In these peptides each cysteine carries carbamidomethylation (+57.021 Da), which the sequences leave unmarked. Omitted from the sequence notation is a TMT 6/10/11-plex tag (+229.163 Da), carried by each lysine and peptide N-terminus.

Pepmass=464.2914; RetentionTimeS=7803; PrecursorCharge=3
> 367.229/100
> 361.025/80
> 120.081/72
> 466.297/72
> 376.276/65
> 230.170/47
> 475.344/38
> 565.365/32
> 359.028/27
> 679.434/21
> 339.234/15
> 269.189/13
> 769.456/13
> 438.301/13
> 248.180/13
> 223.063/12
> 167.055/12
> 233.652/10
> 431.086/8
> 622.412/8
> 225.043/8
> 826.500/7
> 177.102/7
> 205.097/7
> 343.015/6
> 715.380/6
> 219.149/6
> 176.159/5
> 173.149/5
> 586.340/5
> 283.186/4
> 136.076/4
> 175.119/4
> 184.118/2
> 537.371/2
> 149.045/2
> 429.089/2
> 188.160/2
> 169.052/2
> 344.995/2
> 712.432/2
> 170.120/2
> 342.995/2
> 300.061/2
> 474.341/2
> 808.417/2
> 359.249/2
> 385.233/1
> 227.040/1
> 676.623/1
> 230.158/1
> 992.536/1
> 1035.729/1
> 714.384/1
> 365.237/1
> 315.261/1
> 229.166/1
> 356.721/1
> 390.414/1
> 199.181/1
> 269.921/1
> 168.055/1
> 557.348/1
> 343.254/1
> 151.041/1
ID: HVVFGFVK - firm
Molecular formula: C63[13C]8H109N13[15N]2O13
Error: -1.1 ppm
Bonds covered: 7 of 7
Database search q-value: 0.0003
Protein match: E3 SUMO-protein ligase RanBP2 (RANBP2, P49792)
Precursor neutral mass: 1389.852 Da
Explained peaks:
b1: 367.229
imm(F): 120.081
b2: 466.297
y1: 376.276
tag ion: 230.170
y2: 475.344
b3: 565.365
y4: 679.434
a1: 339.234
b5: 769.456
a2: 438.301
b2^2: 233.652
y3: 622.412
y5: 826.500
int FG-CO: 177.102
int FG: 205.097
b3^2: 283.186
b1^2: 184.118
a3: 537.371
b4: 712.432
y1-NH3: 359.249
b5^2: 385.233
b4^2: 356.721

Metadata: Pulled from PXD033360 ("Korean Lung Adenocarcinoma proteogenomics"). Material from Homo sapiens was analysed. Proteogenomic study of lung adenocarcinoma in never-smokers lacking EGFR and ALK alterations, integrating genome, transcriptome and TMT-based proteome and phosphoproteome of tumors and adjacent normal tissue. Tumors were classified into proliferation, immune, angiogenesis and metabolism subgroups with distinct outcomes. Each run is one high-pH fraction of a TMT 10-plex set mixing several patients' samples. Sample conditions: material: lung tissue; clinical group: never-smoker lung adenocarcinoma without EGFR or ALK alteration; extract: tryptic peptides, high-pH reversed-phase fraction, global proteome; fraction: 6. Proteins were proteolysed with trypsin. Acquisition details: instrument Q Exactive, fragmentation HCD.